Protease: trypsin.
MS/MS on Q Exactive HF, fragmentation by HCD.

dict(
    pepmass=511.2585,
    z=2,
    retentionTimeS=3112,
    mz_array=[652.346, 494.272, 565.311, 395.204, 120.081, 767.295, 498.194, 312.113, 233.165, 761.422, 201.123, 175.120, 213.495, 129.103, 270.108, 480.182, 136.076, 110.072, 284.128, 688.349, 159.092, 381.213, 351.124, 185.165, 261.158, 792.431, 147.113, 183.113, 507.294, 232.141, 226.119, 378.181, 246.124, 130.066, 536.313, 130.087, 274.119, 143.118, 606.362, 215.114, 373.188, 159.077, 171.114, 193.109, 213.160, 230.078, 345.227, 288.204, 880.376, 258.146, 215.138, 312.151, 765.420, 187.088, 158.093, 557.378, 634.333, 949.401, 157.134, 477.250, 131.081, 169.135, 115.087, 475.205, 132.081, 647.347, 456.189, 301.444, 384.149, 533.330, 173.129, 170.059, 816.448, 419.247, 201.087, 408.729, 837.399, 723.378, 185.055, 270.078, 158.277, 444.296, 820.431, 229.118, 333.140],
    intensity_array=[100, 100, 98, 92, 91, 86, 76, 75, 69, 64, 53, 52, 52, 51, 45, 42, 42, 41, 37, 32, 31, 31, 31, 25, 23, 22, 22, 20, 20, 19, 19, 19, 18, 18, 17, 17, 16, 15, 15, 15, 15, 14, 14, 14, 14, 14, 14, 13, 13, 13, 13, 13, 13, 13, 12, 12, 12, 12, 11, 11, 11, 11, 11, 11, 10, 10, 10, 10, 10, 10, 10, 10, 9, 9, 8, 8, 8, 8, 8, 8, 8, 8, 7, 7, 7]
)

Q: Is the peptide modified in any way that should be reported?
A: No, none to report.

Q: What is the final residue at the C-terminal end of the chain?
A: The residue is lysine (K).

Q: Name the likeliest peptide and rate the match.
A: DNWVFVGGK (high)

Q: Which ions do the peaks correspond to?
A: 120.081 is immonium F, 129.103 is y1-H2O, 130.087 is y1-NH3, 147.113 is y1, 159.092 is immonium W, 230.078 is b2, 261.158 is y3, 507.294 is y5, 606.362 is y6

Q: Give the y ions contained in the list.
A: y1, y3, y5 and y6.

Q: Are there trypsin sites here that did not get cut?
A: None.

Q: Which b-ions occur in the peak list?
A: b2.

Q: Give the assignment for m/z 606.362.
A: Ion: y6. m/z: 606.362. Corresponds to the last 6 residues (VFVGGK), charge 1+.